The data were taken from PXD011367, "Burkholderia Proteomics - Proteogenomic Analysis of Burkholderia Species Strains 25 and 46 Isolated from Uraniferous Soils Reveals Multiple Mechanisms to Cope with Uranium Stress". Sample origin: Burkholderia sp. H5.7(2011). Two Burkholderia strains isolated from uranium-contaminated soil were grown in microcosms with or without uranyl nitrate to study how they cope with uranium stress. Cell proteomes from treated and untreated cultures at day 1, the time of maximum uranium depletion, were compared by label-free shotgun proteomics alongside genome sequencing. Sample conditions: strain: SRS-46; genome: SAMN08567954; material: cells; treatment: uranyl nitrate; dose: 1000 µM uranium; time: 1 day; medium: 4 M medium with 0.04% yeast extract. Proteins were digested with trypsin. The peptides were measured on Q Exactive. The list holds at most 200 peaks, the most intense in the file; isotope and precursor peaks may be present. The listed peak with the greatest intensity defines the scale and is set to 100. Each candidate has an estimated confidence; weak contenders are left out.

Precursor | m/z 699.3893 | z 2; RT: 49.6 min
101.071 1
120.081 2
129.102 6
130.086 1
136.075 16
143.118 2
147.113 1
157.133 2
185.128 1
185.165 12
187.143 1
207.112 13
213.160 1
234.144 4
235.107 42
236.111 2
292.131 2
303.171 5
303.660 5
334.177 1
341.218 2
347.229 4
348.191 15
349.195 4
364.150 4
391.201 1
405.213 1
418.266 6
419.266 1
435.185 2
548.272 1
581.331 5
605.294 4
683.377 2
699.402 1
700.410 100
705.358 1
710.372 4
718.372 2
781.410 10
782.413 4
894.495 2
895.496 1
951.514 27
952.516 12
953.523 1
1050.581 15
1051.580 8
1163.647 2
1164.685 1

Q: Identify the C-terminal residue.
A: Residue: lysine (K).

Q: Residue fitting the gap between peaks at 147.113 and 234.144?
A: Observed 87.031, residue mass 87.032, matched to serine (S).

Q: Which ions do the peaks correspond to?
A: y1 +K 147.113; y2 +S 234.144; y3 +L 347.229; y4 +A 418.266; y5 +Y 581.331; y6 +E 710.372; y7 +A 781.410; y8 +I 894.495; y9 +G 951.514; y10 +V 1050.581; b2 +YA 235.107; b3 +I 348.191; y1-H2O 129.102; y1-NH3 130.086; a2 207.112; int(AI-CO) 157.133; int(AI) 185.128; int(IV-CO) 185.165; int(IV) 213.160; int(AIVG) 341.218; int(AEY) 364.150; int(AEYA) 435.185; imm. Y 136.075; b2 M+1 236.111; b3 M+1 349.195; y4 M+1 419.266; y7 M+1 782.413; y8 M+1 895.496; y9 M+1 952.516; y9 M+2 953.523; y10 M+1 1051.580

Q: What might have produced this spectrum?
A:
1. YAIVGIAEYALSK | confident, 99%